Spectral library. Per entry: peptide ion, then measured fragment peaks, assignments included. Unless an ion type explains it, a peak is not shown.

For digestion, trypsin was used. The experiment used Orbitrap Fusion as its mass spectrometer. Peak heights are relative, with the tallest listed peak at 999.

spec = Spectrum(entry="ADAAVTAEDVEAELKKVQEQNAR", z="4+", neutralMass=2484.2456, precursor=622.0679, ms2=[(159.076,121,"a2"),(171.112,54,"int. AV"),(173.091,201,"int. TA"),(173.127,111,"int. VT-CO"),(187.070,333,"b2"),(201.122,134,"int. VT"),(230.113,61,"a3"),(240.096,64,"b3-H2O"),(242.148,74,"int. AAV"),(258.108,634,"b3"),(301.149,106,"a4"),(311.134,96,"b4-H2O"),(316.114,56,"int. AED"),(329.145,334,"b4"),(357.177,68,"int. VQE"),(400.216,63,"a5"),(417.162,104,"int. TAED"),(428.213,73,"b5"),(550.811,58,"y9^2"),(586.314,59,"y15^3"),(586.648,73,"y15^3 13C"),(607.348,92,"y10^2"),(617.305,100,"y5"),(629.323,168,"y16^3"),(653.004,358,"y17^3"),(671.875,109,"y11^2"),(686.686,999,"y18^3"),(707.391,363,"y12^2"),(719.708,277,"y19^3"),(745.359,126,"y6"),(762.903,51,"y13-H2O^2"),(767.062,52,"y21^3"),(771.914,620,"y13^2"),(821.449,319,"y14^2"),(844.431,124,"y7"),(878.961,567,"y15^2"),(934.475,93,"y16-H2O^2"),(934.982,129,"b18^2"),(943.483,788,"y16^2"),(972.522,177,"y8"),(979.001,723,"y17^2"),(1029.523,637,"y18^2")])
Posterior probability: 99%